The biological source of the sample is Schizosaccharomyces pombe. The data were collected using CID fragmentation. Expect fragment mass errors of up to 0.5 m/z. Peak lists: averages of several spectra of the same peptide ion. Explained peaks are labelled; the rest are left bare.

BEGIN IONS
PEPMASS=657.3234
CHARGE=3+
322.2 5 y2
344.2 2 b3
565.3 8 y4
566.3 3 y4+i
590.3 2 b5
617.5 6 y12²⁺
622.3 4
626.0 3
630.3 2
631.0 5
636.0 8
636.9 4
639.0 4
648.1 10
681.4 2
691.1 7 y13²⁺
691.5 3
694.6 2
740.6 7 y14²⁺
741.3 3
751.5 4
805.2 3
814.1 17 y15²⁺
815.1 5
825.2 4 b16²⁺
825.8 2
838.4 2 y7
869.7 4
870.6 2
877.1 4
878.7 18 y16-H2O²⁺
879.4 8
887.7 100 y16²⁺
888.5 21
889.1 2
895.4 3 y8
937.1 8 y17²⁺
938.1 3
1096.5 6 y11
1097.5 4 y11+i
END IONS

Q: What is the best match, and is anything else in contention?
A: PVFFVFHGGSGSSVNEFR
Probability: 0.99

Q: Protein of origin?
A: Fructose-bisphosphate aldolase (fba1, P36580), residues 258 to 275.

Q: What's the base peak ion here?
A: m/z 887.7 is assigned as y16²⁺, that is, the last 16 residues (FFVFHGGSGSSVNEFR), charge 2+.

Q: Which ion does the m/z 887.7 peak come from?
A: The annotation at m/z 887.7 is y16²⁺, which stands for the last 16 residues (FFVFHGGSGSSVNEFR), charge 2+.